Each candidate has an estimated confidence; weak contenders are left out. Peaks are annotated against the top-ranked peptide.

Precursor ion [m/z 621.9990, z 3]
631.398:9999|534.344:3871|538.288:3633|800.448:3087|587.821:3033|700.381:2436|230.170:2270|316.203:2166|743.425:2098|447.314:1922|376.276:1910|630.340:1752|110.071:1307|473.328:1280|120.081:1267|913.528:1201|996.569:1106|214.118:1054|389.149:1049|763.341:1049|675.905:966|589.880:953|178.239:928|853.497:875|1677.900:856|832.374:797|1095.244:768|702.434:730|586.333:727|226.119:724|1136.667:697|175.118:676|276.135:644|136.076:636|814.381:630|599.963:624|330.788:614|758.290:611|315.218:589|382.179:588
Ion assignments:
ion	m/z
y1+	376.28
y2+	447.31
y3+	534.34
y4+	631.40
y4++	316.20
y5+	702.43
b3+	389.15
b6+	763.34
F immonium	120.08
whole tag	230.17
Shortlist: {"MEQFQVSVNVAPSAK(+229.16)": 0.99}
PTMs: a TMT 6/10/11-plex tag on K15 | Theoretical neutral mass: 1862.9763 Da | Share of listed intensity explained: 42% | Source protein: Inter-alpha-trypsin inhibitor heavy chain 4 (ITIH4, A0ABI7XZM6) | Protein's organism: Felis catus

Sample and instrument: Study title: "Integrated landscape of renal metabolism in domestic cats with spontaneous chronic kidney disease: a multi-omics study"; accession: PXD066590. Species of origin: Felis catus. The sample: material: kidney medulla. Digested with trypsin. Mass spectrometer used: Orbitrap Fusion Lumos.